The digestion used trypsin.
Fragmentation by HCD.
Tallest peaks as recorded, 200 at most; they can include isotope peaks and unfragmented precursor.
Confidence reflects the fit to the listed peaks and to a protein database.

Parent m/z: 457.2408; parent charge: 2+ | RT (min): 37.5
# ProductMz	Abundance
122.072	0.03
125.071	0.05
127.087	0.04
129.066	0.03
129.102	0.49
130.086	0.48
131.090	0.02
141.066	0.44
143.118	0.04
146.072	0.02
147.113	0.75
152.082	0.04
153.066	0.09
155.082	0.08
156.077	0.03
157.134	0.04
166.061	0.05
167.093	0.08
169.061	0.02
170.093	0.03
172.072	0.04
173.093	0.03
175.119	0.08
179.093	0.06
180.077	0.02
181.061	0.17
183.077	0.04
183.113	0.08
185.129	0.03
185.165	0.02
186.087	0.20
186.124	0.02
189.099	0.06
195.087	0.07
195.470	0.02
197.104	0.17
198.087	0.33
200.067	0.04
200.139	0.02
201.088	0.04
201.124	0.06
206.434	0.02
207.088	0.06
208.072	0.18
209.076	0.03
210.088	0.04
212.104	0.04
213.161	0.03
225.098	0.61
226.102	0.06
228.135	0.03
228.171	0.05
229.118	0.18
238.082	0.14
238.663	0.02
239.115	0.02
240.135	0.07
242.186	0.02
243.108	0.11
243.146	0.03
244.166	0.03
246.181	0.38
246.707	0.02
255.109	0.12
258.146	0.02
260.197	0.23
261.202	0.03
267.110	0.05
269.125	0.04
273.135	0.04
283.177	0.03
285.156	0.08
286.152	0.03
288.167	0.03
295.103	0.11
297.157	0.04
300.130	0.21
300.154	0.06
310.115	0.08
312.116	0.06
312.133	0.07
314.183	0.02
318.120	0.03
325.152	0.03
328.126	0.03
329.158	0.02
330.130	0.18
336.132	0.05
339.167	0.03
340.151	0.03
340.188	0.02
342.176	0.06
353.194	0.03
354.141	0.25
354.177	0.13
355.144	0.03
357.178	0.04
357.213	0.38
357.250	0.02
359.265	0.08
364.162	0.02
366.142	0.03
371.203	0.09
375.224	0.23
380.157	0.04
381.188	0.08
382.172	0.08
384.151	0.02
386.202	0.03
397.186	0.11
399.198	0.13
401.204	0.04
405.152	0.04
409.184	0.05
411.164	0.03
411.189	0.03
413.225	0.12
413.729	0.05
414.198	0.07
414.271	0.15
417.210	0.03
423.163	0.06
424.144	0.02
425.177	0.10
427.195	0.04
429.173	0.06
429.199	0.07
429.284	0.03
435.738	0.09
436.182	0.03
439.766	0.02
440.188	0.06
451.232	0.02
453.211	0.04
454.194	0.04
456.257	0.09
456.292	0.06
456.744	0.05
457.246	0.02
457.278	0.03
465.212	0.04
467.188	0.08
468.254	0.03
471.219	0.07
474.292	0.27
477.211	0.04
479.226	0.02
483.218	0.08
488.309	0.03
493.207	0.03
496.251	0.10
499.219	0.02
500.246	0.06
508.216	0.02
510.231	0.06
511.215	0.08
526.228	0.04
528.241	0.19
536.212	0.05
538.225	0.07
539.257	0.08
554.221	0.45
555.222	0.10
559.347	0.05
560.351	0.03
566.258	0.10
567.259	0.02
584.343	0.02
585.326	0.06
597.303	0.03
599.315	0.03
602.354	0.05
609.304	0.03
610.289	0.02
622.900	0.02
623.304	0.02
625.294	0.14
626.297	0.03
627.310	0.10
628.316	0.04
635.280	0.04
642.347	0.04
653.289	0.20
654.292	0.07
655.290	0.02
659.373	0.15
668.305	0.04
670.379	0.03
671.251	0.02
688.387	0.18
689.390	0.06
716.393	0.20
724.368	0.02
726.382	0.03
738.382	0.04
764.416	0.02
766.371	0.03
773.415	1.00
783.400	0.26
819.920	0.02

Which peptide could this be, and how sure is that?
[Carbamyl]-PGGGQVEVK, probability 99%

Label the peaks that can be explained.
[(129.102, "y1-H2O"), (130.086, "y1-NH3"), (131.090, "y1-NH3 isotope"), (141.066, "b1"), (147.113, "y1"), (170.093, "a2"), (172.072, "int(GGG)"), (180.077, "b2-H2O"), (198.087, "b2"), (228.171, "y2-H2O"), (243.108, "int(GGQ)"), (246.181, "y2"), (255.109, "b3"), (285.156, "int(GQV)"), (300.130, "int(GGGQ)"), (312.133, "b4"), (339.167, "int(QVE-H2O)"), (342.176, "int(GGQV)"), (357.178, "int(QVE)"), (357.213, "y3-H2O"), (375.224, "y3"), (414.198, "int(GQVE)"), (423.163, "b5-NH3"), (440.188, "b5"), (474.292, "y4"), (539.257, "b6"), (584.343, "y5-H2O"), (585.326, "y5-NH3"), (602.354, "y5"), (642.347, "y6-NH3"), (659.373, "y6"), (668.305, "b7"), (716.393, "y7"), (773.415, "y8")]

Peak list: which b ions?
b1, b2, b3, b4, b5, b6 and b7.

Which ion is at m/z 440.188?
m/z 440.188 is identified as b5, representing the first 5 residues (PGGGQ), charge 1+.

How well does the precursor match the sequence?
The m/z should be 457.2405 in theory, so the error is +0.6 ppm.